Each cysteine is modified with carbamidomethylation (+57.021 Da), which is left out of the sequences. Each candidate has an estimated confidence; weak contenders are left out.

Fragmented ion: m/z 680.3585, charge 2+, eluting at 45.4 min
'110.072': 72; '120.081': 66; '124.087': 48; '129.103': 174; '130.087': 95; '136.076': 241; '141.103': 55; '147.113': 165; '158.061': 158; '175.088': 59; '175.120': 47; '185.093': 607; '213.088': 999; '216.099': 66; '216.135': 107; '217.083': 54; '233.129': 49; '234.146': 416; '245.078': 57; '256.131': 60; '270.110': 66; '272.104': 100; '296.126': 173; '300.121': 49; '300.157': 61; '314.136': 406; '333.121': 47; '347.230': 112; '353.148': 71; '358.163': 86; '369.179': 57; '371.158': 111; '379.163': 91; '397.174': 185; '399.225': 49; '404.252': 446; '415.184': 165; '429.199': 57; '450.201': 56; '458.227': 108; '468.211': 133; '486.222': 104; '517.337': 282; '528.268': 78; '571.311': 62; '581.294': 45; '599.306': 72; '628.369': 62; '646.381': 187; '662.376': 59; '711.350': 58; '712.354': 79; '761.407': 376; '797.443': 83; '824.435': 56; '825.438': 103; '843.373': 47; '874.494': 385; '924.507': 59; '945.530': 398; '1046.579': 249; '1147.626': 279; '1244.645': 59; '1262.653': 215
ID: PDTTALDELGLSK (0.99)
Mods: none; Calculated monoisotopic mass: 1358.6929 Da; Precursor error: +7.0 ppm; Share of listed intensity explained: 77%; Cleavages seen: 12 of 12; Protein match: Carbamoyl-phosphate synthase [ammonia], mitochondrial (CPS1, P31327); Location: 107-119; Species: Homo sapiens; Observed mass: 1358.702 Da
Peak assignments:
'110.072': 72 <none>; '120.081': 66 <none>; '124.087': 48 <none>; '129.103': 174 <y1-H2O>; '130.087': 95 <y1-NH3>; '136.076': 241 <none>; '141.103': 55 <none>; '147.113': 165 <y1>; '158.061': 158 <none>; '175.088': 59 <none>; '175.120': 47 <none>; '185.093': 607 <a2>; '213.088': 999 <b2>; '216.099': 66 <none>; '216.135': 107 <y2-H2O>; '217.083': 54 <int. DT>; '233.129': 49 <none>; '234.146': 416 <y2>; '245.078': 57 <int. DE>; '256.131': 60 <none>; '270.110': 66 <none>; '272.104': 100 <none>; '296.126': 173 <b3-H2O>; '300.121': 49 <none>; '300.157': 61 <int. ALD>; '314.136': 406 <b3>; '333.121': 47 <none>; '347.230': 112 <y3>; '353.148': 71 <none>; '358.163': 86 <int. LDE>; '369.179': 57 <none>; '371.158': 111 <none>; '379.163': 91 <none>; '397.174': 185 <b4-H2O>; '399.225': 49 <none>; '404.252': 446 <y4>; '415.184': 165 <b4>; '429.199': 57 <int. ALDE>; '450.201': 56 <none>; '458.227': 108 <a5>; '468.211': 133 <b5-H2O>; '486.222': 104 <b5>; '517.337': 282 <y5>; '528.268': 78 <none>; '571.311': 62 <a6>; '581.294': 45 <b6-H2O>; '599.306': 72 <b6>; '628.369': 62 <y6-H2O>; '646.381': 187 <y6>; '662.376': 59 <none>; '711.350': 58 <none>; '712.354': 79 <none>; '761.407': 376 <y7>; '797.443': 83 <none>; '824.435': 56 <none>; '825.438': 103 <none>; '843.373': 47 <b8>; '874.494': 385 <y8>; '924.507': 59 <none>; '945.530': 398 <y9>; '1046.579': 249 <y10>; '1147.626': 279 <y11>; '1244.645': 59 <y12-H2O>; '1262.653': 215 <y12>

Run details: The sample is from Homo sapiens. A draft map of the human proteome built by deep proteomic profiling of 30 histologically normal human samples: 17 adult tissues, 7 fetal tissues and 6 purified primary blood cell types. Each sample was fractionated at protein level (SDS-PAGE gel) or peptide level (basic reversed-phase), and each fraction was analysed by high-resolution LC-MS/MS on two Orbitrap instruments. Fragmentation mode: HCD.